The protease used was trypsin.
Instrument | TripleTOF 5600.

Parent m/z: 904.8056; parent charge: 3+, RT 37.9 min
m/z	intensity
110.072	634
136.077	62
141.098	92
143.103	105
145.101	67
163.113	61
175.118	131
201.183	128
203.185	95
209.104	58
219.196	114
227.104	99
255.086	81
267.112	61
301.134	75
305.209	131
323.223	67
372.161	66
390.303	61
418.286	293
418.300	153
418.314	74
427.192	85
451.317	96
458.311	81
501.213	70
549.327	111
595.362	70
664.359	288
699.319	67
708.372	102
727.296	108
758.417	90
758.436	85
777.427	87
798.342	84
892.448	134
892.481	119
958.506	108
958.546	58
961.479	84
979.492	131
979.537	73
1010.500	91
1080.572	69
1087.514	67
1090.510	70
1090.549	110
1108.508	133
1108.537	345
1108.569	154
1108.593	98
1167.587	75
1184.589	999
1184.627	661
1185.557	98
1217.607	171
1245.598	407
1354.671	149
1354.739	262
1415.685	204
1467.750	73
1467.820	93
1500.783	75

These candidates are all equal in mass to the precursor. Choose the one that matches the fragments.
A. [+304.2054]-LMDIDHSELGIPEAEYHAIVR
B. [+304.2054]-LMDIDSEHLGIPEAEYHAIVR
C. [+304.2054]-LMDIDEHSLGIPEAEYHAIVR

B, that is, [+304.2054]-LMDIDSEHLGIPEAEYHAIVR. Looking at matched b and y ions, we get 13 for A, 15 for B and 13 for C.

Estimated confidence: high, 99%
Annotated peaks:
  110.072 Imm-H
  136.077 Imm-Y
  175.118 y_1
  209.104 int HA
  227.104 int PE
  305.209 intact tag
  390.303 a_1
  418.300 b_1
  458.311 y_4
  549.327 b_2
  595.362 y_5
  664.359 b_3
  708.372 b_10++
  727.296 int PEAEYH
  758.436 y_6
  892.481 b_5
  958.506 y_8
  961.479 b_6-H2O
  979.492 b_6
  1090.549 b_7-H2O
  1108.537 b_7
  1167.587 y_10-NH3
  1184.589 y_10
  1217.607 a_8
  1245.598 b_8
  1467.820 y_13